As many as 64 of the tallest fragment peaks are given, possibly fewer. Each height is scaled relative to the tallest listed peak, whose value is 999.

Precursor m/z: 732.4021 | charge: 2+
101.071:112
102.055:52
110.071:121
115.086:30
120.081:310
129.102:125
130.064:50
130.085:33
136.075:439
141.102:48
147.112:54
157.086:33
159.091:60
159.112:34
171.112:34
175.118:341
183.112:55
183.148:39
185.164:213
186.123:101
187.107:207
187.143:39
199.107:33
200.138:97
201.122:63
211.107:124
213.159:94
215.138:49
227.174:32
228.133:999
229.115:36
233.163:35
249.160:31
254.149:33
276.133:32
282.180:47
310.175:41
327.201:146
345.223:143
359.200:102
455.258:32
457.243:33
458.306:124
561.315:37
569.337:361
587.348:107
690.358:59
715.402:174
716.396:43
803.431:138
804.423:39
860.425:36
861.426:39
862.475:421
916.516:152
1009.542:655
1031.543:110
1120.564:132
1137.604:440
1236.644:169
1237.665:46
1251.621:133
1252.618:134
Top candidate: LNVQFFQELGLR
Estimated probability: 0.99
Modified residues: none; Precursor error: -2.5 ppm; Bonds covered: 9 of 11; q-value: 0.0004; Protein match: Transcription termination factor 2, mitochondrial (Mterf2, Q8BKY8); Position in protein: 151-162; Order not shown by the fragments: L1-N2, G10-L11
Explained peaks:
101.071:112 [imm(Q)]
102.055:52 [imm(E)]
110.071:121 [?]
115.086:30 [?]
120.081:310 [imm(F)]
129.102:125 [?]
130.064:50 [?]
130.085:33 [?]
136.075:439 [?]
141.102:48 [?]
147.112:54 [?]
157.086:33 [?]
159.091:60 [?]
159.112:34 [?]
171.112:34 [int(LG)]
175.118:341 [y1]
183.112:55 [?]
183.148:39 [?]
185.164:213 [?]
186.123:101 [?]
187.107:207 [?]
187.143:39 [?]
199.107:33 [?]
200.138:97 [a2]
201.122:63 [?]
211.107:124 [b2-NH3]
213.159:94 [?]
215.138:49 [?]
227.174:32 [?]
228.133:999 [b2]
229.115:36 [?]
233.163:35 [?]
249.160:31 [?]
254.149:33 [?]
276.133:32 [int(QF)]
282.180:47 [?]
310.175:41 [b3-NH3]
327.201:146 [b3]
345.223:143 [y3]
359.200:102 [?]
455.258:32 [b4]
457.243:33 [?]
458.306:124 [y4]
561.315:37 [?]
569.337:361 [y5-H2O]
587.348:107 [y5]
690.358:59 [?]
715.402:174 [y6]
716.396:43 [?]
803.431:138 [?]
804.423:39 [?]
860.425:36 [b7-NH3]
861.426:39 [b7-NH3 isotope]
862.475:421 [y7]
916.516:152 [?]
1009.542:655 [y8]
1031.543:110 [?]
1120.564:132 [y9-NH3]
1137.604:440 [y9]
1236.644:169 [?]
1237.665:46 [?]
1251.621:133 [?]
1252.618:134 [?]

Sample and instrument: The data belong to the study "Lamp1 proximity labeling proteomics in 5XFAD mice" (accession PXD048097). Derived from Mus musculus. Enzyme used for proteolysis: trypsin. Instrument and fragmentation method: Q Exactive, HCD.